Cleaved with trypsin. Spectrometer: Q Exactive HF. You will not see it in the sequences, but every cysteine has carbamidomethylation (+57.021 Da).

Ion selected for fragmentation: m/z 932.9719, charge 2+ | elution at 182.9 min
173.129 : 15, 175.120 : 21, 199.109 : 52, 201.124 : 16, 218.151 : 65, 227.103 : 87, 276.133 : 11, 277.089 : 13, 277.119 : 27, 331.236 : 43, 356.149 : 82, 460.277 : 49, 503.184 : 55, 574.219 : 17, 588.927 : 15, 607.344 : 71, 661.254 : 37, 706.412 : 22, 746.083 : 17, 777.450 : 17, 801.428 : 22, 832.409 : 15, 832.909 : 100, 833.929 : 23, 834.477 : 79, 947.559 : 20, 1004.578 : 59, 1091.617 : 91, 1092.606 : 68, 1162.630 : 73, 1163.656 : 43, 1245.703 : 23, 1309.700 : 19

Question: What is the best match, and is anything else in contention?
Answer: ISPEEM(+15.99)ASGLGAVFQ(+0.98)LAK (good, 95%)

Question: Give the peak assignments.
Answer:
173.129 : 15 a2, 175.120 : 21 ?, 199.109 : 52 internal PE-CO, 201.124 : 16 b2, 218.151 : 65 y2, 227.103 : 87 internal PE, 276.133 : 11 ?, 277.089 : 13 ?, 277.119 : 27 internal FQ(+0.98), 331.236 : 43 y3, 356.149 : 82 internal PEE, 460.277 : 49 y4, 503.184 : 55 internal PEEM(+15.99), 574.219 : 17 internal PEEM(+15.99)A, 588.927 : 15 ?, 607.344 : 71 y5, 661.254 : 37 internal PEEM(+15.99)AS, 706.412 : 22 y6, 746.083 : 17 ?, 777.450 : 17 y7, 801.428 : 22 ?, 832.409 : 15 ?, 832.909 : 100 y16(2+), 833.929 : 23 ?, 834.477 : 79 y8, 947.559 : 20 y9, 1004.578 : 59 y10, 1091.617 : 91 y11, 1092.606 : 68 ?, 1162.630 : 73 y12, 1163.656 : 43 ?, 1245.703 : 23 ?, 1309.700 : 19 y13

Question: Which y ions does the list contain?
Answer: y2, y3, y4, y5, y6, y7, y8, y9, y10, y11, y12, y13 and y16.

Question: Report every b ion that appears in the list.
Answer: b2.

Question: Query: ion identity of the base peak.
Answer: Identity of m/z 832.909: y16(2+) - the last 16 residues (PEEMASGLGAVFQLAK), charge 2+.

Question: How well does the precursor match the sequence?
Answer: theoretical_mz=932.9717; error=+0.2 ppm.